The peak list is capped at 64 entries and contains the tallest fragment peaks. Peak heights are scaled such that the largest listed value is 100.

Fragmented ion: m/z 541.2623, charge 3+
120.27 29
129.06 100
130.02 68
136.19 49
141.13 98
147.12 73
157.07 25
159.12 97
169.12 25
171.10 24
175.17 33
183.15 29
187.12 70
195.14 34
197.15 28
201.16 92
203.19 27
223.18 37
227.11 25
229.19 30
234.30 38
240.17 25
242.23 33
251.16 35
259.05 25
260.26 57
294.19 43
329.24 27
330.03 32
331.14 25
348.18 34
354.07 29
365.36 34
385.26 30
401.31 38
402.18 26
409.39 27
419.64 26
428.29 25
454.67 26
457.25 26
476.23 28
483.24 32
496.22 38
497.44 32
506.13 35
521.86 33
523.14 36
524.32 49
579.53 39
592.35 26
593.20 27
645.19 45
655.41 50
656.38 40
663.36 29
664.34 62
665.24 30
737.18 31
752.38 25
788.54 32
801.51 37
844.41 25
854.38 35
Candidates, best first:
1) RHT[+79.9663]HRPVAEGEPR, low, 50%
2) VGRDFAS[+79.9663]GSVQKYK, very low, 20%
The evidence is split between these peptides.
Observed mass: 1620.765 Da
Ions assigned under the best match: 175.17: y1 +R, 401.31: y3 +EP, 330.03: y6^2 +AEG, 854.38: y8 +PV, 506.13: y9^2 +R, 294.19: b2 +RH, 157.07: y1-H2O, 457.25: b3-H2O, 129.06: a1

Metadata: This one is from Mus musculus. Experimental condition: material: spinal cord lysate; extract: SDS-PAGE gel slice, in-gel trypsin digest. Recorded on Orbitrap Fusion Lumos. Fragments were measured at unit resolution, so match them within 0.5 m/z.